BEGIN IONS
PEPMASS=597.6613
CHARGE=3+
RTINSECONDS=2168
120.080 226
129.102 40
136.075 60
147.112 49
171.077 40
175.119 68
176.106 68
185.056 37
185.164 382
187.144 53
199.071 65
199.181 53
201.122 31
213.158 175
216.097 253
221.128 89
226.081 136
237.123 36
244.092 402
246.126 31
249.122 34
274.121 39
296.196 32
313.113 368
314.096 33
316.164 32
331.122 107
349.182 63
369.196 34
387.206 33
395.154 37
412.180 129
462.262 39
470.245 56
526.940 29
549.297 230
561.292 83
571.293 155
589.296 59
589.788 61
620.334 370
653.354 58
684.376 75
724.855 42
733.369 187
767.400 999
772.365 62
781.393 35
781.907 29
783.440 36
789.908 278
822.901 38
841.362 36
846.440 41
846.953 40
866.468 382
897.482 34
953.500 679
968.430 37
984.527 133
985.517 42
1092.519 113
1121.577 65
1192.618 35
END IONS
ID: VILC(+57.02)LAHSNVLTTHGR
Probability correct: 99%
Elemental formula: C77H131N25O22S; Calculated mass: 1789.9621 Da; Precursor error: -0.0 ppm; Bond coverage: 14 of 15; From protein: tRNA (guanine-N(7)-)-methyltransferase non-catalytic subunit (wdr-4, Q23232); Protein's organism: Caenorhabditis elegans; Precursor neutral mass: 1789.962 Da; Order taken from the database: H14-G15
Ion assignments:
* 185.16 = a2
* 789.91 = y14++
* 733.37 = y13++
* 213.16 = b2
* 571.29 = y5
* 984.53 = y9
* 561.29 = y10++
* 684.38 = y6
* 175.12 = y1
* 1121.58 = y10
* 653.35 = y12++
* 470.25 = y4
* 724.86 = y13-NH3++
* 846.44 = y15++
* 783.44 = y7
* 781.39 = y14-NH3++
* 1192.62 = y11
* 369.20 = y3
* 897.48 = y8
* 387.21 = int. ILC(+57.02)
* 526.94 = y14+++

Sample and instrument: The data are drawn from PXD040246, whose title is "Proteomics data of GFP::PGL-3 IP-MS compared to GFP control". In terms of species, the sample is from Caenorhabditis elegans. Conditions of this sample: material: embryos; treatment: heat stress (26 °C); extract: GFP-Trap immunoprecipitation. The digestion used trypsin. The measurements used Orbitrap Exploris 480 as the mass spectrometer and HCD for fragmentation.